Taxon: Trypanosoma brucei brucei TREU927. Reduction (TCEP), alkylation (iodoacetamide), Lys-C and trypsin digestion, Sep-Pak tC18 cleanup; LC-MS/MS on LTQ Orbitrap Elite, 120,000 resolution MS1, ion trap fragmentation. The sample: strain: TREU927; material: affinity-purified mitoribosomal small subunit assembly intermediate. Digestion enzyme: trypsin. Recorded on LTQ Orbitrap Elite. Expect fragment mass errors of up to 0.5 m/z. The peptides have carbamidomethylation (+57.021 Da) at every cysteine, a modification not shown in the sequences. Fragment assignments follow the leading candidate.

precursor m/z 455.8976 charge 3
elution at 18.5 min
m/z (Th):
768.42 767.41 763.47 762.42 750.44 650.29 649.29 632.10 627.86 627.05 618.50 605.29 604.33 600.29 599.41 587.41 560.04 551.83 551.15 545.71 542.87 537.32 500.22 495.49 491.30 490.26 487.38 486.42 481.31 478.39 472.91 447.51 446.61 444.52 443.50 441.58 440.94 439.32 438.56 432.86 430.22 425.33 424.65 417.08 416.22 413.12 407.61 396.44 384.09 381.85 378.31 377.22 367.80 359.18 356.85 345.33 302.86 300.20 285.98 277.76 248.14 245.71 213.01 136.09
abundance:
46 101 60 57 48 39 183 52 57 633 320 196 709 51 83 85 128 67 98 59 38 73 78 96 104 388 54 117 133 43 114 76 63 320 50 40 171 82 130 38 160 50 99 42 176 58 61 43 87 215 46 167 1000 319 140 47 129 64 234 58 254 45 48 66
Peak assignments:
m/z 136.09: immonium Y
m/z 248.14: y2
m/z 300.20: b5^2
m/z 302.86: y5^2
m/z 359.18: y3-H2O
m/z 377.22: y3
m/z 378.31: y3 M+1
m/z 381.85: b6^2
m/z 384.09: y6^2
m/z 438.56: b7^2
m/z 486.42: b8-H2O^2
m/z 490.26: y4
m/z 491.30: y4 M+1
m/z 495.49: b8^2
m/z 560.04: b9^2
m/z 599.41: b5
m/z 604.33: y5
m/z 605.29: y5 M+1
m/z 627.05: y10^2
m/z 762.42: b6
m/z 767.41: y6
m/z 768.42: y6 M+1
Top candidate: ISHNFYNLETK
P(correct): 0.99
Competing matches: none
PTMs: none
Molecular formula: C62H92N16O19
Explained intensity: 47%
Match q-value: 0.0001
Protein: Uncharacterized protein (Tb10.70.7650, Q38CI0)
Location: 80-90
Species: Trypanosoma brucei
Precursor neutral mass: 1364.671 Da
Order taken from the database: S2-F5, T10-K11